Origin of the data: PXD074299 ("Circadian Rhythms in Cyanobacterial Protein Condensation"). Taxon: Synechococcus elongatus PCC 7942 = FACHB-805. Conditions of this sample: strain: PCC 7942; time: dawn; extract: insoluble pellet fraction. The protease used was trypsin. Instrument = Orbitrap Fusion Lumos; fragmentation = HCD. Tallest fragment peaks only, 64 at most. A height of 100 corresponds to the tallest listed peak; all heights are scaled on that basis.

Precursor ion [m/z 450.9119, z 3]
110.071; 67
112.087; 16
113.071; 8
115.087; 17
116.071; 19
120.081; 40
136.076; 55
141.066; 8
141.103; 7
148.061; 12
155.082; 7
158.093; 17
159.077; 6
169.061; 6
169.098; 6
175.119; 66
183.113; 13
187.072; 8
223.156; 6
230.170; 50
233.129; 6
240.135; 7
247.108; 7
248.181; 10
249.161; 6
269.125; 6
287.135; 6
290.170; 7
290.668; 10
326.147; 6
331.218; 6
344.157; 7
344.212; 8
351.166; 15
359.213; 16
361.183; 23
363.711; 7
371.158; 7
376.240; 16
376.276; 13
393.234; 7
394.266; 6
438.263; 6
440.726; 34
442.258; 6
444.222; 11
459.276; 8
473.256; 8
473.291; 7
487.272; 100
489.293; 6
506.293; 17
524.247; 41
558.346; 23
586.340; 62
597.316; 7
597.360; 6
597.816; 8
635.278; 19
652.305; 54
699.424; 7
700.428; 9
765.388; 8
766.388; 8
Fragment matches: 175.12 y1, 361.18 y3, 524.25 y4, 652.31 y5, 765.39 y6, 359.21 b1, 487.27 b2, 586.34 b3, 699.42 b4, 158.09 y1-17, 287.14 y2-17, 344.16 y3-17, 635.28 y5-17, 331.22 a1, 459.28 a2, 558.35 a3, 159.08 int GE-28, 169.06 int GE-18, 187.07 int GE, 112.09 imm R-17, 136.08 imm Y, 230.17 tag ion
Hits:
  (+229.16)-EQVIQYGER, 99%
Modifications: a TMT 6/10/11-plex tag on the N-terminus | Calculated mass: 1349.7142 Da | Mass error: -0.3 ppm | Explained intensity: 55% | Bonds covered: 7 of 8 | Protein match: Protein translocase subunit SecA (secA, Q55357) | Protein positions: 779-787 | Neutral mass: 1349.714 Da | Stretches of unproven order: G7-E8